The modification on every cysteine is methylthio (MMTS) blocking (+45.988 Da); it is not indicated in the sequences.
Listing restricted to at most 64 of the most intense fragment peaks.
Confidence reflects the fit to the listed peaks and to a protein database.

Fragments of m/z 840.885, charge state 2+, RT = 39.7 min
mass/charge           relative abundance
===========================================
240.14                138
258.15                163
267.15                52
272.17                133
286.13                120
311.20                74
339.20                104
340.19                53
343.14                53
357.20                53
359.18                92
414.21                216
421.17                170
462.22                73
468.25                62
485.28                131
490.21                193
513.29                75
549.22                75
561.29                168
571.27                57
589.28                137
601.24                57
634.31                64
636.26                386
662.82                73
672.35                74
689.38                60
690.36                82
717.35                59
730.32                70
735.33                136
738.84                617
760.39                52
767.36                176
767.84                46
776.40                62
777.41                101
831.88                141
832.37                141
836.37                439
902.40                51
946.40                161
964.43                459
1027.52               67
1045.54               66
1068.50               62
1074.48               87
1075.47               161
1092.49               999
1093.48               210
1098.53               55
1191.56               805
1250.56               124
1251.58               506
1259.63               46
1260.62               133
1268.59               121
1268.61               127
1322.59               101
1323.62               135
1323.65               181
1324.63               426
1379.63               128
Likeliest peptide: FGPGMVQQTVSQCPR
ID confidence: confident
Molecular formula: C70H113N21O21S3 | Bonds covered: 13 of 14 | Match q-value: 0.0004 | From protein: Chaperone protein DNAJ, putative (Tb09.211.3680, Q38DE1) | Residues: 209-223 | Neutral mass: 1679.755 Da
Peak assignments: 272.17 y_2, 286.13 int(PGM), 359.18 b_4, 421.17 y_3, 462.22 a_5, 490.21 b_5, 549.22 y_4, 561.29 a_6, 571.27 b_6-H2O, 589.28 b_6, 636.26 y_5, 717.35 b_7, 730.32 y_13-NH3(2+), 735.33 y_6, 738.84 y_13(2+), 767.36 y_14(2+), 831.88 precursor-H2O(2+), 832.37 precursor-NH3(2+), 836.37 y_7, 946.40 y_8-H2O, 964.43 y_8, 1027.52 b_10-H2O, 1045.54 b_10, 1074.48 y_9-H2O, 1075.47 y_9-NH3, 1092.49 y_9, 1093.48 y_9 iso1, 1191.56 y_10, 1260.62 b_12, 1322.59 y_11, 1323.62 y_11 iso1, 1379.63 y_12

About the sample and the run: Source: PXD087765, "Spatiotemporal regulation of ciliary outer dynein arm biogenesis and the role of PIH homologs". Biological source: Trypanosoma brucei. Experimental condition: genotype: PIH1D1 RNAi knockdown. The proteins had been digested by trypsin. The measurements were made on TripleTOF 5600.